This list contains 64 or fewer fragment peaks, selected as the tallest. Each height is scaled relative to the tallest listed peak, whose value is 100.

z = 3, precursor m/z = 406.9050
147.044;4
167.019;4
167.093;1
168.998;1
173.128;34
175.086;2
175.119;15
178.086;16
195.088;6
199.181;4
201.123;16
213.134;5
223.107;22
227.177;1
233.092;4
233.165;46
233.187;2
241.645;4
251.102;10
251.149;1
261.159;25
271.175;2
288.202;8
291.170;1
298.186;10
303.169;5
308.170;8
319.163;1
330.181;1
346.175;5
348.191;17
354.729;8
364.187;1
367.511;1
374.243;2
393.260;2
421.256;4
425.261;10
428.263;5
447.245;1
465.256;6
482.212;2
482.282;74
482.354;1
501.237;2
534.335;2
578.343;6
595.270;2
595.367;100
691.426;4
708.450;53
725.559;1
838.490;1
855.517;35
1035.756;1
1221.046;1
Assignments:
595.367,y5
482.282,y4
708.450,y6
233.165,internal LF-CO
855.517,y7
173.128,internal SL-CO
261.159,internal LF
223.107,a2
348.191,internal SLF
201.123,internal SL
175.119,y1
298.186,y5^2
251.102,b2
425.261,y3
308.170,internal LGH
354.729,y6^2
288.202,y2
465.256,y4-NH3
578.343,y5-NH3
195.088,internal GH
213.134,y3^2
346.175,b3-H2O
428.263,y7^2
233.092,b2-H2O
421.256,internal ILGH
241.645,y4^2
691.426,y6-NH3
199.181,internal IL-CO
374.243,internal LFI
271.175,y2-NH3
364.187,b3
167.093,internal GH-CO
251.149,internal HL
838.490,y7-NH3
330.181,internal SLF-H2O
227.177,internal IL
Leading candidate: YSLFILGHLR
P(correct): 0.99
Modified residues: none
Elemental formula: C59H91N15O13
Monoisotopic mass: 1217.6921 Da
Cleavages seen: 8 of 9
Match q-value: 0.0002
Measured neutral mass: 1217.693 Da
Residues whose order the peaks leave open: Y1-S2

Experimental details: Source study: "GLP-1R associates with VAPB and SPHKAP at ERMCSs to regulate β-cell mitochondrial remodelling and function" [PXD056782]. Origin (species): Rattus norvegicus. Experimental condition: material: beta cell line (insulinoma cells); extract: anti-FLAG co-immunoprecipitate, on-bead tryptic digest. Proteins were subjected to digestion with trypsin. The fragmentation method was HCD, and the measurements were made on Q Exactive.